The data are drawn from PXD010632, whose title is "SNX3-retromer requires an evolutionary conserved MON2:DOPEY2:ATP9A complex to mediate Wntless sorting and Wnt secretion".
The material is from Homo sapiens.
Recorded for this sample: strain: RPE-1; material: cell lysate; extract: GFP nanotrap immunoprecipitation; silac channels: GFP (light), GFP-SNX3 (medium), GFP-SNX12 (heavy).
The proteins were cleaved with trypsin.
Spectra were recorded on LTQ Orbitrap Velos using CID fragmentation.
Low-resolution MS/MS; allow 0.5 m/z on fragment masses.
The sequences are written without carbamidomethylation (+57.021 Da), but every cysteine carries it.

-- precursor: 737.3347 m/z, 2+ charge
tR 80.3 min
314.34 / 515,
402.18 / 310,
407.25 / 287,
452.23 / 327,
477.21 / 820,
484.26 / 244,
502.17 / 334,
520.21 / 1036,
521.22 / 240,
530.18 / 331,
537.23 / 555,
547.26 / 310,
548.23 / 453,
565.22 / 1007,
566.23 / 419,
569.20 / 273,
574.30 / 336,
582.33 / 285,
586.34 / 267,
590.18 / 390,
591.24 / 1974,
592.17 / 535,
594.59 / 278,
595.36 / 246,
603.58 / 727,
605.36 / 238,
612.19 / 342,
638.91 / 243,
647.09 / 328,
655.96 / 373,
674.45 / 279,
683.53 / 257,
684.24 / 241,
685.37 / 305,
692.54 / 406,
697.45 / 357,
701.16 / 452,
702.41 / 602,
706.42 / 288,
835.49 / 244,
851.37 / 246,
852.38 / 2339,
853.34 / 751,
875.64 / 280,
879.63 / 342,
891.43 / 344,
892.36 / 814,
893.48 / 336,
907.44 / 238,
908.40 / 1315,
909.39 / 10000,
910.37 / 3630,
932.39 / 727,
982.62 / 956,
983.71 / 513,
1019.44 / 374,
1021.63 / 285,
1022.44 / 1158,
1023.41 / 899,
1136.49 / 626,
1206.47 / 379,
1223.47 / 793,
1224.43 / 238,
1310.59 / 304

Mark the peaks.
477.21: y3, 591.24: y4, 852.38: y6, 909.39: y7, 1022.44: y8, 1136.49: y9, 1223.47: y10, 1310.59: y11, 452.23: b4, 565.22: b5, 574.30: y4-NH3, 891.43: y7-H2O, 892.36: y7-NH3, 1206.47: y10-NH3, 547.26: b5-H2O, 548.23: b5-NH3, 537.23: a5, 566.23: b5 isotope, 592.17: y4 isotope, 853.34: y6 isotope, 893.48: y7-NH3 isotope, 910.37: y7 isotope, 1023.41: y8 isotope, 1224.43: y10 isotope

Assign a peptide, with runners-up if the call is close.
YSSNLGNFNYER(+10) (prob. 99%)

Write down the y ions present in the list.
y3, y4, y6, y7, y8, y9, y10 and y11.

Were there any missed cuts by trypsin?
No missed cleavages.

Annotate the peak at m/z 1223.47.
What appears at m/z 1223.47 is y10, namely the last 10 residues (SNLGNFNYER), charge 1+.

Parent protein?
Isoform 2 of Apoptosis inhibitor 5 (API5, Q9BZZ5-2), residues 488 to 499 (shared; other genes: 1).